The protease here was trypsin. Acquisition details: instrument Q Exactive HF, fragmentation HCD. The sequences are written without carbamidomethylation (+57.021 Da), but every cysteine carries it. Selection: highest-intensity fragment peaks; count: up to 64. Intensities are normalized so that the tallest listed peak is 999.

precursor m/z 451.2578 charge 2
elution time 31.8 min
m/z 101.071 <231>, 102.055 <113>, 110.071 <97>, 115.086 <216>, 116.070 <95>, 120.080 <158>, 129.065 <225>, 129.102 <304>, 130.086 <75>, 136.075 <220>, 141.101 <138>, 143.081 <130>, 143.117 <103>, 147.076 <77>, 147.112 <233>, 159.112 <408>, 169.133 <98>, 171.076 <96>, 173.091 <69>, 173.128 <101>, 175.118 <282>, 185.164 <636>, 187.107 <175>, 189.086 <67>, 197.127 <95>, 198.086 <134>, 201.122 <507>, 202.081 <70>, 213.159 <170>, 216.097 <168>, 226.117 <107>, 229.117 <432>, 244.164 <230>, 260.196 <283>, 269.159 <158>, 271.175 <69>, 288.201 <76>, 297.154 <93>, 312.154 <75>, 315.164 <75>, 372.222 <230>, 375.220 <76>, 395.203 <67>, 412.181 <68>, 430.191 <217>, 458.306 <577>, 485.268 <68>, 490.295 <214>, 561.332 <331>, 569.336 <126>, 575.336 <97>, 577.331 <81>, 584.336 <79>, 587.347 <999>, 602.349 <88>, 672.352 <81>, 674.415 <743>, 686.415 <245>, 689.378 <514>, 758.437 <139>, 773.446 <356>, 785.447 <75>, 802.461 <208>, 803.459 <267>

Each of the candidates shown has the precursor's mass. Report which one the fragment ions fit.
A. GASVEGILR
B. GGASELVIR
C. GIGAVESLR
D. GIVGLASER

GASVEGILR, option A. Looking at matched b and y ions, we get 9 for A, 2 for B, 2 for C and 1 for D.

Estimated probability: 99%
Peaks accounted for:
y1: 175.118
y2: 288.201
y4: 458.306
y5: 587.347
y6: 686.415
y7: 773.446
b2: 129.065
b3: 216.097
b4: 315.164
y2-NH3: 271.175
y5-H2O: 569.336
b3-H2O: 198.086
b4-H2O: 297.154
a2: 101.071
Imm-E: 102.055